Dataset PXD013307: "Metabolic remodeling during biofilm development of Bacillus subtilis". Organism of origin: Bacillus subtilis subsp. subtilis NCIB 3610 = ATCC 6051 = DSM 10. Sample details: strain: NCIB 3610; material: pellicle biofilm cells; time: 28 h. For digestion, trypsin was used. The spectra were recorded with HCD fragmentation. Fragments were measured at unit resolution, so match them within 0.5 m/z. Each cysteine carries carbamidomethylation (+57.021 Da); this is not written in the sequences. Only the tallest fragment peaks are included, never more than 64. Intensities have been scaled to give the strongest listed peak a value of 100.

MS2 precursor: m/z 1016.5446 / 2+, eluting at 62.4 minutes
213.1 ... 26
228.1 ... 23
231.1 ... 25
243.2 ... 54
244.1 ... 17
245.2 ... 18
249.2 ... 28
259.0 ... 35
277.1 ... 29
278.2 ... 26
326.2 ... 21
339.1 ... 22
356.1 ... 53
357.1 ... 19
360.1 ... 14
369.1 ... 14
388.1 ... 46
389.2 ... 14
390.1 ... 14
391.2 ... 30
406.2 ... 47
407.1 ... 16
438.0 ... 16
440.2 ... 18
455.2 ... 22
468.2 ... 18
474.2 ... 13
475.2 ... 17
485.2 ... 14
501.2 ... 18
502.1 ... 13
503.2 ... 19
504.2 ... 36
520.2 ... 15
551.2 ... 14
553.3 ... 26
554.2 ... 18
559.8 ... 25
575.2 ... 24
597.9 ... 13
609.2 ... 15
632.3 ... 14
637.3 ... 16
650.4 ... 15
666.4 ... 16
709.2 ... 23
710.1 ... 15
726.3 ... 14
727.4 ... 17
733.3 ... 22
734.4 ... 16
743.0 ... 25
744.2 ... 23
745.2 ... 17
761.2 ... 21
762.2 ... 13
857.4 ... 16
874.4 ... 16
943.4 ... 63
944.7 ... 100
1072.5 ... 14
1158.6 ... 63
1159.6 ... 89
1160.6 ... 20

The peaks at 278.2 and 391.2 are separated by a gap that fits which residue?
A gap of 113.0 fits leucine or isoleucine (L/I), residue mass 113.1.

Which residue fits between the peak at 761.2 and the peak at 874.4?
Gap 113.2: leucine or isoleucine (L/I), residue mass 113.1.

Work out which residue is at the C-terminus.
Lysine (K).

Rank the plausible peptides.
EFELNQISQPLSAALLMK
Match probability: 99%

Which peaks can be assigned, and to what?
y2 at 278.2 | y3 at 391.2 | y4 at 504.2 | y11 at 1158.6 | b2 at 277.1 | b3 at 406.2 | b6 at 761.2 | b7 at 874.4 | b2-H2O at 259.0 | b3-H2O at 388.1 | b4-H2O at 501.2 | b7-NH3 at 857.4 | b9-NH3 at 1072.5 | a2 at 249.2 | y7 or a6 at 733.3 | y9 or b8-H2O at 943.4 | b3-H2O isotope at 389.2 | b3 isotope at 407.1 | b6 isotope at 762.2

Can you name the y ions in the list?
y2, y3, y4 and y11.